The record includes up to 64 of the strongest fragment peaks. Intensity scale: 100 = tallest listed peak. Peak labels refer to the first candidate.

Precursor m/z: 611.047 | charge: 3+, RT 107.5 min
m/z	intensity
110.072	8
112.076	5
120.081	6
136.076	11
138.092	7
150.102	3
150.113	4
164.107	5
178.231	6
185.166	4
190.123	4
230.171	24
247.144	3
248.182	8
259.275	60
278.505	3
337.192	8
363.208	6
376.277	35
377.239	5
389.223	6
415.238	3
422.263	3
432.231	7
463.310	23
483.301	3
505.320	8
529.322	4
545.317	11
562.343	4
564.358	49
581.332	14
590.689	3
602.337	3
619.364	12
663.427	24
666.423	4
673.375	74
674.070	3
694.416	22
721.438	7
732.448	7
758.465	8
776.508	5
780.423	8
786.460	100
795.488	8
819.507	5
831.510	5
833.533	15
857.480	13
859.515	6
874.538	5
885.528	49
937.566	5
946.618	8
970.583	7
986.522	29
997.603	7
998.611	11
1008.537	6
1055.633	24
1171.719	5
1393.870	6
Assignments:
376.277 y1 +K[TMT6plex]
463.310 y2 +S
564.358 y3 +T
663.427 y4 +V
776.508 y5 +L
833.533 y6 +G
946.618 y7 +L
432.231 b2 +[TMT6plex]-SD
545.317 b3 +L
673.375 b4 +Q
786.460 b5 +L
885.528 b6 +V
998.611 b7 +L
1055.633 b8 +G
758.465 a5
230.171 cleaved tag
Best match: [TMT6plex]-SDLQLVLGLVTSK[TMT6plex] (almost certain, 99%)
Monoisotopic mass: 1830.1232 Da; Source protein: Uncharacterized protein YxjG (yxjG, P42318); Protein positions: 302-314; Species: Bacillus subtilis; Precursor neutral mass: 1830.119 Da; Residues the ladder does not order: S1-D2

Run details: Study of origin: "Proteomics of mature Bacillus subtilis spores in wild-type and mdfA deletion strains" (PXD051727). Derived from Bacillus subtilis PY79. Proteolytic enzyme: trypsin. The data come from Orbitrap Fusion.